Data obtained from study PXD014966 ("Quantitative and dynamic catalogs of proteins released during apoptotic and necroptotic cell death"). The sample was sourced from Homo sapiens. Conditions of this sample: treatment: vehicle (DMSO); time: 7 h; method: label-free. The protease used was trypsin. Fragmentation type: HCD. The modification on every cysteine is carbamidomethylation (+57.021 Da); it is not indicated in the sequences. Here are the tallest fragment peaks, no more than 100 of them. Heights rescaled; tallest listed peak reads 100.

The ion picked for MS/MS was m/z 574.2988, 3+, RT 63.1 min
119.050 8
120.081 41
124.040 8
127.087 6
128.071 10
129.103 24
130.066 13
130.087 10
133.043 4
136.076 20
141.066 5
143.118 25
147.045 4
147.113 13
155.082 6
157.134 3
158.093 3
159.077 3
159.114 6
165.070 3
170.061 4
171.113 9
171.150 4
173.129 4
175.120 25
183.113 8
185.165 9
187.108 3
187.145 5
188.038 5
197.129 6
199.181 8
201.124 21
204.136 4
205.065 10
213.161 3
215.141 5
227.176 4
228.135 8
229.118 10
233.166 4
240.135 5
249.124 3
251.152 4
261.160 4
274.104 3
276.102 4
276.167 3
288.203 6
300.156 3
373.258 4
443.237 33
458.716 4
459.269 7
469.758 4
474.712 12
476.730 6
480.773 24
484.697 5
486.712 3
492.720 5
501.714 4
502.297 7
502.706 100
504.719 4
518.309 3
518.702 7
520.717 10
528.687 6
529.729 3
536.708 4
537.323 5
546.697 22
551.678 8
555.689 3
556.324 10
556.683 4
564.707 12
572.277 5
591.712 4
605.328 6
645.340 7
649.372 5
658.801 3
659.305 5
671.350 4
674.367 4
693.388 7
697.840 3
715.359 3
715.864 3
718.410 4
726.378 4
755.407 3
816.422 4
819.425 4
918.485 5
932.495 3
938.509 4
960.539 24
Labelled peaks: 175.120 y(1), 443.237 y(5), 556.324 y(6), 693.388 y(7), 960.539 y(10), 480.773 y(10)^2, 171.113 b(2), 228.135 b(3), 158.093 y(1)-17, 816.422 y(17)-18^2, 143.118 a(2), 274.104 internal ASD, 276.102 internal GM(+15.99)A, 518.309 internal PGLHL
Plausible peptides:
  AVGM(+15.99)ASDIPGLHLPGGGR	90%
Modified residues: oxidation on M4
Formula: C73H121N23O23S
Calculated mass: 1719.8726 Da
Precursor error: +1.1 ppm
Bonds covered: 7 of 17
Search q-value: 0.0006
Source protein: Golgi-specific brefeldin A-resistance guanine nucleotide exchange factor 1 (GBF1, Q92538)
Position in protein: 635-652
Taxon: Homo sapiens
Precursor neutral mass: 1719.875 Da
Order taken from the database: A1-V2, M4-I8, P9-L11, P14-G17